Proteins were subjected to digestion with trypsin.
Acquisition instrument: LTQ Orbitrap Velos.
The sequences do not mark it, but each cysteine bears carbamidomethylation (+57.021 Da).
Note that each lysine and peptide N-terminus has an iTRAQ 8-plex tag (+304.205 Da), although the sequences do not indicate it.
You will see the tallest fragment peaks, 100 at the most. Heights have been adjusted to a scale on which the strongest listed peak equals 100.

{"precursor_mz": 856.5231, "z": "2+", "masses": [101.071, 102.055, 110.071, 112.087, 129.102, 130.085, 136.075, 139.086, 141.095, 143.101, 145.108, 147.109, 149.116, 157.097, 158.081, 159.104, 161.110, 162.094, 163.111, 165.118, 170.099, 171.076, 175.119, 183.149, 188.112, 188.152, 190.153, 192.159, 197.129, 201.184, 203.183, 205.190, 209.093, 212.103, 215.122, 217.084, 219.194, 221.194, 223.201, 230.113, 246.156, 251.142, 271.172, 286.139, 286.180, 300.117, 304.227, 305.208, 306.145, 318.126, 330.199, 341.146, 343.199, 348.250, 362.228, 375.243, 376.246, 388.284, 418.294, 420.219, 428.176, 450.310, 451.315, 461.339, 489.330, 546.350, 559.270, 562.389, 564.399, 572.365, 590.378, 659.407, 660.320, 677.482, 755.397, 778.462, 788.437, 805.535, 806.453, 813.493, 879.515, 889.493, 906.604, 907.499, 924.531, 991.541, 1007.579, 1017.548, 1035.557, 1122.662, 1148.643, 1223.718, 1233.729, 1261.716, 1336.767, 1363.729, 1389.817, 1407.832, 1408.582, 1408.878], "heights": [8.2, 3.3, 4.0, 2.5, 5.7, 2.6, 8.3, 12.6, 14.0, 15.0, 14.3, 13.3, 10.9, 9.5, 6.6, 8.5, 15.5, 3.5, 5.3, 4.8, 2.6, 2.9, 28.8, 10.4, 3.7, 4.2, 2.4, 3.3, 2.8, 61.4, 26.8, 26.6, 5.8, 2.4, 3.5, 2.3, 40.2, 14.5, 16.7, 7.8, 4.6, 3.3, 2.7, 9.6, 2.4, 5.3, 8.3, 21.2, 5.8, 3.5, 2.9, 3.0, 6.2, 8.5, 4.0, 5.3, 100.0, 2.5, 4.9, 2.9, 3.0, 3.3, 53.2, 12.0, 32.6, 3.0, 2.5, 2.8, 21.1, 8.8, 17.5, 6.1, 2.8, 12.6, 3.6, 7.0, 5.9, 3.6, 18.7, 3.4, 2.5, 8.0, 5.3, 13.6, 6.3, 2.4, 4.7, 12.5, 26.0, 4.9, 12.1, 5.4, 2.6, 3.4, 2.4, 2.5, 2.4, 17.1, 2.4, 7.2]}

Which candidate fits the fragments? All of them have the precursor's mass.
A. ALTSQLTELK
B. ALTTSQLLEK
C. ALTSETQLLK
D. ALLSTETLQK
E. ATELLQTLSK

Option C. A count of matched b and y ions gives 9 for A, 8 for B, 14 for C, 5 for D and 3 for E.

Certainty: near certain, 99%
Ion assignments:
451.32,y1
564.40,y2
677.48,y3
805.54,y4
1122.66,y7
1223.72,y8
376.25,b1
489.33,b2
590.38,b3
806.45,b5
907.50,b6
1035.56,b7
1148.64,b8
1261.72,b9
572.37,b3-18
659.41,b4-18
788.44,b5-18
889.49,b6-18
1017.55,b7-18
348.25,a1
461.34,a2
562.39,a3
778.46,a5
1233.73,a9
300.12,internal TSE-18
318.13,internal TSE
101.07,imm. Q
102.06,imm. E